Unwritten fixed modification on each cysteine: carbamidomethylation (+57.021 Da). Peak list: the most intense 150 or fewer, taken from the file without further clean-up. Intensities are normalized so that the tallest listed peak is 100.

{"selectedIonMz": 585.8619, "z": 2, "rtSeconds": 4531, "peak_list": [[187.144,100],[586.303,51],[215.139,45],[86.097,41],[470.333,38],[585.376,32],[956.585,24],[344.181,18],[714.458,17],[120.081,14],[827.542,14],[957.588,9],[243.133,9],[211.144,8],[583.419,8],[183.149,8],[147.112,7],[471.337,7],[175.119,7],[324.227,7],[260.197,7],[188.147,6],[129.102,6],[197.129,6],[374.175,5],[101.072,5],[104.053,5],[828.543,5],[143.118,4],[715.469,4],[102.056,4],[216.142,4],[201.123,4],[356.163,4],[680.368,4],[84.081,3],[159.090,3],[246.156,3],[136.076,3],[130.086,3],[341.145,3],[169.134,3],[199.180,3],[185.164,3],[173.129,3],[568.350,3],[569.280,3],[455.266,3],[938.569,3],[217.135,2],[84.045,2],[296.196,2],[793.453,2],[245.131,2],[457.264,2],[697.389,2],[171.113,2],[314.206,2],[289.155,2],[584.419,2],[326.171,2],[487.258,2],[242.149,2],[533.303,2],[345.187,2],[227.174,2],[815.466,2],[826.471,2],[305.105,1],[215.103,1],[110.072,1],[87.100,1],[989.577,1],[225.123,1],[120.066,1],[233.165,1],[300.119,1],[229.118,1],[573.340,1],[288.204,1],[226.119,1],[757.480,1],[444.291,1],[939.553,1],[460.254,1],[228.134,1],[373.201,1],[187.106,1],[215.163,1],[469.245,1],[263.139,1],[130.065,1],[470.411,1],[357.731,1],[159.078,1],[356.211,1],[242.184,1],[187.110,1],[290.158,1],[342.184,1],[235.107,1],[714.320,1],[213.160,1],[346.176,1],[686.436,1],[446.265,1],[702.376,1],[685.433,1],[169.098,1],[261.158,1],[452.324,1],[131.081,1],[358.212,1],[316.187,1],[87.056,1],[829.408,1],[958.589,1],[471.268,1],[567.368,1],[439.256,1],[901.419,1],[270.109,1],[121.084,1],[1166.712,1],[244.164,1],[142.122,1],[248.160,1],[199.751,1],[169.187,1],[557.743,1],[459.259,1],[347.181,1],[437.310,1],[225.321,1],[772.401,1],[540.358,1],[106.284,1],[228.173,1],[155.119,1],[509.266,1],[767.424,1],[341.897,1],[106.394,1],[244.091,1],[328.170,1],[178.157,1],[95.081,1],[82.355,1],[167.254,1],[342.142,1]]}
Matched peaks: y1 at 147.112 | y2 at 260.197 | y4 at 470.333 | y5 at 583.419 | y6 at 714.458 | y6^2+ at 357.731 | y7 at 827.542 | y8 at 956.585 | b2 at 215.139 | b3 at 344.181 | b4 at 457.264 | y1-H2O at 129.102 | y1-NH3 at 130.086 | y2-H2O at 242.184 | y4-H2O at 452.324 | y8-H2O at 938.569 | y8-NH3 at 939.553 | b2-H2O at 197.129 | b3-H2O at 326.171 | b4-H2O at 439.256 | a2 at 187.144 | a3 at 316.187 | int LP-CO at 183.149 | int LL-CO at 199.180 | int LP at 211.144 | int IM-CO at 217.135 | int LE-H2O at 225.123 | int LL at 227.174 | int LE at 243.133 | int IM at 245.131 | int LPL at 324.227 | int MLP at 342.184 | int EIM-H2O at 356.163 | int EIM at 374.175 | int LPLL at 437.310 | int IMLP at 455.266 | int LEIM at 487.258 | imm. E-H2O at 84.045 | imm. K-NH3 at 84.081 | imm. L/I at 86.097 | imm. E at 102.056 | imm. M at 104.053 | imm. L/I 13C at 87.100 | a2 13C at 188.147 | b2 13C at 216.142 | b3 13C at 345.187 | y4 13C at 471.337 | y5 13C at 584.419 | y7 13C at 828.543 | y8 13C at 957.588 | y8 13C2 at 958.589
Assignment: TLEIMLPLLK
Match confidence: 99%
Mods: none
Theoretical neutral mass: 1169.7094 Da
Error: -0.1 ppm
Share of listed intensity explained: 66%
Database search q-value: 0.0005
Measured neutral mass: 1169.709 Da
Stretches of unproven order: T1-L2, P7-L8

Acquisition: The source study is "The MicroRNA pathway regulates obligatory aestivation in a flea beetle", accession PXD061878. Origin (species): Psylliodes chrysocephalus. Sample conditions: material: whole body, adult females (pool of 4). Digested with trypsin. Instrument used: Q Exactive. Fragmentation used: HCD.